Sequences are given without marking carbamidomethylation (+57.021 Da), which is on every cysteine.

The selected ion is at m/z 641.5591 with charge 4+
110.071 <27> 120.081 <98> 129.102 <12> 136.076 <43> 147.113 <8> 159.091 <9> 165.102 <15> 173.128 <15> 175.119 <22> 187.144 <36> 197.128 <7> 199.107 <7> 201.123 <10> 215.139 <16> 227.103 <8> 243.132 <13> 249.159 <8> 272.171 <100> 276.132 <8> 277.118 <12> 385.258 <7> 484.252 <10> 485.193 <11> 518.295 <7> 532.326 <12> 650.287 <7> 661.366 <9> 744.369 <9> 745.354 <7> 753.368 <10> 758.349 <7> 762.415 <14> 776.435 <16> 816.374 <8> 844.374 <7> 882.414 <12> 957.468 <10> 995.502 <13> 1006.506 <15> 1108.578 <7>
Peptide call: EPFELEAFYTNLHEVPYPDPR
ID confidence: fairly confident, 90%
Elemental formula: C120H167N27O36
Calculated mass: 2562.2067 Da
Precursor error: +0.2 ppm
Intensity explained: 57%
Backbone bonds with an ion: 6 of 20
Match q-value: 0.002
Protein: Heat shock 70 kDa protein 4L (Hspa4l, P48722)
Measured neutral mass: 2562.207 Da
Order taken from the database: E1-P2, F3-A7, F8-V15, P16-Y17, P18-D19
Marked peaks: imm H at 110.071, imm F at 120.081, imm Y at 136.076, y1 at 175.119, int. VP at 197.128, a2 at 199.107, int. EL-CO at 215.139, b2 at 227.103, int. EL at 243.132, y2 at 272.171, int. FE at 277.118, y4 at 484.252, y6 at 744.369, b7 at 816.374

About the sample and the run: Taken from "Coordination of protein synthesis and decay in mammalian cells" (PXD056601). The sample was obtained from Mus musculus. Enzyme: trypsin. Instrument and fragmentation method: Orbitrap Exploris 480, HCD.